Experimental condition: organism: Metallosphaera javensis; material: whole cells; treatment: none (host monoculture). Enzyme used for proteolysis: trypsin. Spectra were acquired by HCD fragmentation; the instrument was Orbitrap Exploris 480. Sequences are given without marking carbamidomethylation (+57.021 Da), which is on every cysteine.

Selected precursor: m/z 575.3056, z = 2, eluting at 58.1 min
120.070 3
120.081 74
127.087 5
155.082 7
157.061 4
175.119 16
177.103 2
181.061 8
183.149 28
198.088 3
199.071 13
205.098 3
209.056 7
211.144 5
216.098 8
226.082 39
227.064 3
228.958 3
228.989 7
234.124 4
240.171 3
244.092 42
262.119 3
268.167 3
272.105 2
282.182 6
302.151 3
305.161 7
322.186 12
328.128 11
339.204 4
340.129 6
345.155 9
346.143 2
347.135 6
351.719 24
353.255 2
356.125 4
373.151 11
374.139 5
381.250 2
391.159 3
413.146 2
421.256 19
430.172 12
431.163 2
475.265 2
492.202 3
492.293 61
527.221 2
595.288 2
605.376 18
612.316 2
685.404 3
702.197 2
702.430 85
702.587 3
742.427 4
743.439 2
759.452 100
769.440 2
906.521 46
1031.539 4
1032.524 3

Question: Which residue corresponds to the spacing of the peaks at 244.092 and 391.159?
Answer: Gap: 147.067 | Match: phenylalanine (F) | Residue mass: 147.068

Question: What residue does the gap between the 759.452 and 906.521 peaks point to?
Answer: Observed difference: 147.069. Matching residue: phenylalanine (F). Residue mass: 147.068.

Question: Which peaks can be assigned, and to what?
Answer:
m/z 175.119: y(1)
m/z 322.186: y(2)
m/z 421.256: y(3)
m/z 492.293: y(4)
m/z 605.376: y(5)
m/z 702.430: y(6)
m/z 351.719: y(6)(2+)
m/z 759.452: y(7)
m/z 906.521: y(8)
m/z 244.092: b(2)
m/z 391.159: b(3)
m/z 305.161: y(2)-NH3
m/z 475.265: y(4)-NH3
m/z 685.404: y(6)-NH3
m/z 742.427: y(7)-NH3
m/z 226.082: b(2)-H2O
m/z 227.064: b(2)-NH3
m/z 373.151: b(3)-H2O
m/z 374.139: b(3)-NH3
m/z 430.172: b(4)-H2O
m/z 527.221: b(5)-H2O
m/z 216.098: a(2)
m/z 127.087: internal GP-CO
m/z 155.082: internal GP
m/z 177.103: internal FG-CO
m/z 183.149: internal PI-CO
m/z 205.098: internal FG
m/z 211.144: internal PI
m/z 234.124: internal NF-CO
m/z 262.119: internal NF
m/z 268.167: internal GPI
m/z 282.182: internal PIA
m/z 302.151: internal FGP
m/z 339.204: internal GPIA
m/z 381.250: internal PIAV
m/z 120.081: imm(F)

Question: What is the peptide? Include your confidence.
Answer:
#1 ENFGPIAVFR (very high, 99%)

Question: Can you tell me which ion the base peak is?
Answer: Ion: y(7). m/z: 759.452. Corresponds to the last 7 residues (GPIAVFR), charge 1+.

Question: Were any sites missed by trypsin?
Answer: None.

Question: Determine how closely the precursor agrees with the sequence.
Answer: Calc. m/z 575.3062, error -1.0 ppm.

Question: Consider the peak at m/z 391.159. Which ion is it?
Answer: The peak at m/z 391.159 is the ion b(3), which here means the first 3 residues (ENF), charge 1+.